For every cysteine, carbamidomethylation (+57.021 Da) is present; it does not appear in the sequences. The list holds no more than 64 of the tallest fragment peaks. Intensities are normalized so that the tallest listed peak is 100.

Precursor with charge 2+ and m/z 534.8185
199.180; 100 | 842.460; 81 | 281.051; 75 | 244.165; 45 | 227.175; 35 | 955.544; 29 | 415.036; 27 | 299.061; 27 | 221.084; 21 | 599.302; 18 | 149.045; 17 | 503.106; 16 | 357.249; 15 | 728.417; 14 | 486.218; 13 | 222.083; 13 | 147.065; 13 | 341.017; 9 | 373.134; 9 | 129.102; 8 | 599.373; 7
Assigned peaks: 199.180 a2 | 842.460 y7 | 244.165 y2 | 227.175 b2 | 955.544 y8 | 599.302 b5 | 357.249 y3 | 728.417 y6 | 486.218 int(LNEE) | 373.134 int(NEE) | 129.102 y1-18 | 599.373 y5
Candidate: ILNEEILPK
Reliability: 0.99
Elemental formula: C49H85N11O15
Calculated monoisotopic mass: 1067.6227 Da
Precursor error: -0.2 ppm
Intensity explained: 63%
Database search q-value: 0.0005
Order taken from the database: P8-K9

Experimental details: Sample conditions: material: biological traces on historical clothing; extract: SDS-PAGE single band, trypsin digest. Proteolysis: trypsin. Data were collected on Orbitrap Astral.